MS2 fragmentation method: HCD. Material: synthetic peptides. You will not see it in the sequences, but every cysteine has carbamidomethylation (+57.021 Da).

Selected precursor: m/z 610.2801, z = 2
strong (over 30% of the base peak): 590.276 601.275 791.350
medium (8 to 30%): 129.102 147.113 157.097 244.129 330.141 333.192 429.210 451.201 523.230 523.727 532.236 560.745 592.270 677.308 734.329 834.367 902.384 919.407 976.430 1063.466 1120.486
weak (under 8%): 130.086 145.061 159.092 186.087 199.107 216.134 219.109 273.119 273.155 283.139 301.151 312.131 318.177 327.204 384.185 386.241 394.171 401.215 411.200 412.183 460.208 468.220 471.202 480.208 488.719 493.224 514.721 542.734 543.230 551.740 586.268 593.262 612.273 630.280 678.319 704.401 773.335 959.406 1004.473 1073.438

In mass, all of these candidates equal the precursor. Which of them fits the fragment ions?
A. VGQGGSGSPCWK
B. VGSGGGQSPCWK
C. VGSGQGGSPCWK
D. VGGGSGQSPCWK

C; VGSGQGGSPCWK.

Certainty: confident, 99%
Identified fragments:
129.102 a2
130.086 y1-NH3
145.061 int GS
147.113 y1
157.097 b2
159.092 immonium W
186.087 int GQ
216.134 a3
244.129 b3
273.119 int SGQ
273.155 a4
283.139 b4-H2O
301.151 b4
330.141 int GSGQ
333.192 y2
401.215 a5
411.200 b5-H2O
412.183 b5-NH3
429.210 b5
451.201 y8-H2O++
460.208 y8++
468.220 b6-H2O
480.208 y9-NH3++
488.719 y9++
493.224 y3
523.230 y10-H2O++
523.727 y10-NH3++
532.236 y10++
551.740 y11-H2O++
560.745 y11++
590.276 y4
601.275 precursor-H2O++
612.273 b8-H2O
630.280 b8
677.308 y5
734.329 y6
773.335 y7-H2O
791.350 y7
902.384 y8-NH3
919.407 y8
959.406 y9-NH3
976.430 y9
1063.466 y10
1073.438 b11
1120.486 y11